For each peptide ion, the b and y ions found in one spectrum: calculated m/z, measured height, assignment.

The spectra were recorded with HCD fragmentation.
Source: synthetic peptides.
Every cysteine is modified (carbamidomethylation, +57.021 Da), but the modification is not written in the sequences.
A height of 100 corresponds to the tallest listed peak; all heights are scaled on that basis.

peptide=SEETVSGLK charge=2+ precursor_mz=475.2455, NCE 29
BEGIN PEAKS
147.11[8] "y1"
217.08[60] "b2"
260.20[3] "y2"
302.69[1] "y6^2"
317.22[10] "y3"
346.12[6] "b3"
404.25[28] "y4"
447.17[2] "b4"
503.32[14] "y5"
604.37[40] "y6"
733.41[100] "y7"
862.45[4] "y8"
END PEAKS

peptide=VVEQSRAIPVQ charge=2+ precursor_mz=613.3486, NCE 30
BEGIN PEAKS
147.08[73] "y1"
199.14[17] "b2"
246.14[8] "y2"
328.19[2] "b3"
343.20[79] "y3"
385.71[4] "b7^2"
442.25[4] "b8^2"
456.28[2] "y4"
490.78[8] "b9^2"
683.42[2] "y6"
699.38[3] "b6"
770.42[19] "b7"
883.50[100] "b8"
898.51[11] "y8"
1027.55[31] "y9"
1079.62[30] "b10"
1126.62[2] "y10"
END PEAKS

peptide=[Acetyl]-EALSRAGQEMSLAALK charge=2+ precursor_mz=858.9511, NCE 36
BEGIN PEAKS
147.11[100] "y1"
243.10[54] "b2"
260.20[82] "y2"
331.23[55] "y3"
356.18[30] "b3"
402.27[39] "y4"
428.22[6] "b8^2"
443.21[10] "b4"
492.74[38] "b9^2"
515.36[8] "y5"
558.26[9] "b10^2"
599.31[26] "b5"
601.78[33] "b11^2"
602.39[8] "y6"
658.32[2] "b12^2"
670.35[14] "b6"
681.36[2] "y13^2"
693.84[5] "b13^2"
727.37[10] "b7"
729.36[2] "b14^2"
733.43[5] "y7"
773.42[9] "y15^2"
855.43[31] "b8"
862.47[2] "y8"
984.47[86] "b9"
1047.55[3] "y10"
1115.52[26] "b10"
1118.59[4] "y11"
1202.55[67] "b11"
1315.63[20] "b12"
1361.72[2] "y13"
1386.67[27] "b13"
1457.71[45] "b14"
1570.79[10] "b15"
END PEAKS

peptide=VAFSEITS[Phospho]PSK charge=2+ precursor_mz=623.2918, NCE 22
BEGIN PEAKS
147.11[8] "y1"
171.11[52] "b2"
318.18[38] "b3"
331.20[16] "y3"
405.21[9] "b4"
498.20[17] "y4"
534.26[11] "b5"
538.24[94] "y9^2"
573.76[14] "y10^2"
599.24[29] "y5"
647.34[9] "b6"
712.33[34] "y6"
748.39[6] "b7"
841.37[24] "y7"
928.40[100] "y8"
1075.47[96] "y9"
1146.51[21] "y10"
END PEAKS

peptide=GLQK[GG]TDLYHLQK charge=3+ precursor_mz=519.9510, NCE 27
BEGIN PEAKS
147.11[16] "y1"
171.11[40] "b2"
263.16[10] "y4^2"
275.17[13] "y2"
299.17[12] "b3"
344.69[9] "y5^2"
379.20[3] "b6^2"
388.26[19] "y3"
401.23[22] "y6^2"
458.75[11] "y7^2"
509.27[41] "y8^2"
525.31[36] "y4"
541.31[10] "b4"
585.80[6] "b9^2"
630.34[100] "y9^2"
642.34[6] "b10^2"
688.38[28] "y5"
694.37[85] "y10^2"
706.37[4] "b11^2"
750.91[3] "y11^2"
757.38[9] "b6"
801.46[13] "y6"
870.47[7] "b7"
916.49[14] "y7"
1017.54[18] "y8"
1033.53[2] "b8"
END PEAKS

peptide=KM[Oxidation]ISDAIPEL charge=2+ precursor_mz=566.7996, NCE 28
BEGIN PEAKS
132.10[5] "y1"
261.14[3] "y2"
276.14[1] "b2"
358.20[100] "y3"
389.22[2] "b3"
591.28[3] "b5"
662.32[10] "b6"
775.40[64] "b7"
1001.50[4] "b9"
END PEAKS